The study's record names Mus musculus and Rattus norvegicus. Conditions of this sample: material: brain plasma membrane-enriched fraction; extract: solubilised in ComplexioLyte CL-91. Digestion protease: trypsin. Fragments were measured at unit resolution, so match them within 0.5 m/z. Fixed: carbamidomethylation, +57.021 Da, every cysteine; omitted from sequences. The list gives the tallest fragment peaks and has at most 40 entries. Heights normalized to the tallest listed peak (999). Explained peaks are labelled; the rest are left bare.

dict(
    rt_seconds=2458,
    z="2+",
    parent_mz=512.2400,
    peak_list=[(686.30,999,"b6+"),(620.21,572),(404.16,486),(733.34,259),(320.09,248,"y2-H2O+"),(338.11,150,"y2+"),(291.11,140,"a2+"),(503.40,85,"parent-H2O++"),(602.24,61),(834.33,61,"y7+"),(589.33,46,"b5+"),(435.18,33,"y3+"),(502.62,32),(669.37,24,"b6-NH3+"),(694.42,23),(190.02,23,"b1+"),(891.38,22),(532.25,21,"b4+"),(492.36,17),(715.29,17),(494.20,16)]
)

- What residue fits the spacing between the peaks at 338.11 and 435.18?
  Here the gap is 97.07, a match for proline (P) with its residue mass of 97.05.

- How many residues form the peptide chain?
  The peptide has 8 residues.

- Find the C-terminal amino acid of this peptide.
  That is arginine (R).

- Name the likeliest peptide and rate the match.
  #1 [+42.0106]-M[+15.9949]EGRGPYR 0.90

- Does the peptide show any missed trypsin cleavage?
  1, namely after R4.

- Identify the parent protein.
  TNFAIP3-interacting protein 1 (Tnip1, Q9WUU8, Mus musculus), residues 1 to 8; the same sequence is also encoded elsewhere (other genes: 1).

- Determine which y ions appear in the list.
  y2, y3 and y7.

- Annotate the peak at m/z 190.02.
  The peak at m/z 190.02 is the ion b1+, which here means the first residue (M), charge 1+.